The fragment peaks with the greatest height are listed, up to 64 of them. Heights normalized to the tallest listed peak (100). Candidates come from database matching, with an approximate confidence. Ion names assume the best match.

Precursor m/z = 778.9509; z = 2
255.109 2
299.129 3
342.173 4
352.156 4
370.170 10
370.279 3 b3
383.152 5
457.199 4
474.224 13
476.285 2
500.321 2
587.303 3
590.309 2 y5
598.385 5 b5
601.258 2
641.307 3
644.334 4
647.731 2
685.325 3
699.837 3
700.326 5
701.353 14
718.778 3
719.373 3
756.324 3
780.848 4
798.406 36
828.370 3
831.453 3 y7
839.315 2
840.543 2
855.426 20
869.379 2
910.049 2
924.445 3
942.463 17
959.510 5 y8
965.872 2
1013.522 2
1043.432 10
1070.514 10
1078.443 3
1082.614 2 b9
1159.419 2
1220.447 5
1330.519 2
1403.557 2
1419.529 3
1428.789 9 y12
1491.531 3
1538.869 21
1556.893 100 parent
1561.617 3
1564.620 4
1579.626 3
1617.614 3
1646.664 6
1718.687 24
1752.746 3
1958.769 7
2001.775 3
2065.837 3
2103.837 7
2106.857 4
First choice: KKLEVQLQDLQSK
Conf.: 90%
Chemical formula: C68H121N19O22
Calculated monoisotopic mass: 1555.8934 Da
Precursor mass error: -3.9 ppm
Matched intensity: 29%
Cleavages seen: 6 of 12
Observed mass: 1555.887 Da

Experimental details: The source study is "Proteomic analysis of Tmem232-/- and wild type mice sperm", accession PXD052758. The sample was obtained from Mus musculus. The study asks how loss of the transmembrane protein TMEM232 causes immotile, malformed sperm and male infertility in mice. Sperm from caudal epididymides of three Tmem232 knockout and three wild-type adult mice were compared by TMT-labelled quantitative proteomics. Sample details: material: sperm from caudal epididymis; time: 8 weeks old; multiplexed genotypes: Tmem232 knockout and wild type. The proteins were cleaved with trypsin. Acquired on timsTOF Pro. Charge deconvolution was applied to those fragments whose charge was readable.